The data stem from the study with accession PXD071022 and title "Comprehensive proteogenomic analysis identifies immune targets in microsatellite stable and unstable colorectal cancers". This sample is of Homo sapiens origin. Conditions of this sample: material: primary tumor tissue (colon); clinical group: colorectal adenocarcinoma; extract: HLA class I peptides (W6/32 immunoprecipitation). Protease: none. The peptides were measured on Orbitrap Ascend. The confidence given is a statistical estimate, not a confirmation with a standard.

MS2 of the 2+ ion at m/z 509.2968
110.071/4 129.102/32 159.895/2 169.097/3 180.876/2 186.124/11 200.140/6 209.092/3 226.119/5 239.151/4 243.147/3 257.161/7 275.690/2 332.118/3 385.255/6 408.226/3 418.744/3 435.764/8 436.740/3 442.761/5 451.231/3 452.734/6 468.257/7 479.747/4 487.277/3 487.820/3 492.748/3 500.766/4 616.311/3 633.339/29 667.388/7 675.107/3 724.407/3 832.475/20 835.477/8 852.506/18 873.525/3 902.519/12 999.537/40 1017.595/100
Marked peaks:
y3 +NKF 408.226
y5 +PQ 633.339
y7 +AK 832.475
b2 +GK 186.124
b3 +A 257.161
b4 +K 385.255
b7 +PQN 724.407
b8 +K 852.506
y5-17 616.311
b2-17 169.097
b3-18 239.151
b8-17 835.477
internal-KPQN 468.257
Potential peptides:
1. GKAKPQNKF: 99%
Mods: none; Formula: C46H76N14O12; Calculated monoisotopic mass: 1016.5767 Da; Mass error: +2.3 ppm; Bonds covered: 6 of 8; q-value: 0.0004; Source protein: ATP-binding cassette sub-family F member 1 (ABCF1, Q8NE71); Location: 185-193; Species: Homo sapiens; Neutral mass: 1016.579 Da